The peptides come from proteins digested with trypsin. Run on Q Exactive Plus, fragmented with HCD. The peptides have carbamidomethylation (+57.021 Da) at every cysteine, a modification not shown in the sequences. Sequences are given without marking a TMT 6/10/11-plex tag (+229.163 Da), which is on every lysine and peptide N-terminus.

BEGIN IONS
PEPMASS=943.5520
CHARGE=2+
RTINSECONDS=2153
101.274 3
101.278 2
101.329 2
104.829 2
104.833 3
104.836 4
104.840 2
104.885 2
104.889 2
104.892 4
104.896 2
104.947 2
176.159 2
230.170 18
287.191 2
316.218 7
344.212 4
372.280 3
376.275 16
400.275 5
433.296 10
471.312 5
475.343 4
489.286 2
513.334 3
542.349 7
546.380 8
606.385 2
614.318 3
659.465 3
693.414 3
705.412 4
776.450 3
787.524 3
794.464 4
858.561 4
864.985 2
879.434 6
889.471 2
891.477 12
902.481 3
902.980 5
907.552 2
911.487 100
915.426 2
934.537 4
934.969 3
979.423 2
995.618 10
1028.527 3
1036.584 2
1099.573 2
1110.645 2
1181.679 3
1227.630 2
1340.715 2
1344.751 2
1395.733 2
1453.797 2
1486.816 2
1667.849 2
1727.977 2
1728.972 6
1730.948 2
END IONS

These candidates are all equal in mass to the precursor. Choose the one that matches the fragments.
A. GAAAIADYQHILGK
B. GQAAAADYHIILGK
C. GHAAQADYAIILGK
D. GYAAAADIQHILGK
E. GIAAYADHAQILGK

Option: E; peptide: GIAAYADHAQILGK. Matched b and y ions per candidate: 9 for A, 9 for B, 9 for C, 9 for D and 24 for E.

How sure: almost certain, 99%
Fragment ions:
230.170 intact tag
376.275 y1
891.477 b7
995.618 y7
433.296 y2
546.380 y3
542.349 b4
471.312 b3
400.275 b2
705.412 b5
858.561 y6
934.537 p-H2O++
659.465 y4
1028.527 b8
776.450 b6
614.318 b10++
1181.679 y9
787.524 y5
372.280 a2
1110.645 y8
287.191 b1
1344.751 y10
1227.630 b10
1340.715 b11
1453.797 b12
1099.573 b9
1486.816 y12
Likely also present: NM(ox)TEEEITSMVK (2+, m/z 943.49): y2 475.343, y3 606.385, y4 693.414, y5 794.464, y6 907.552, b6 979.423, y7 1036.584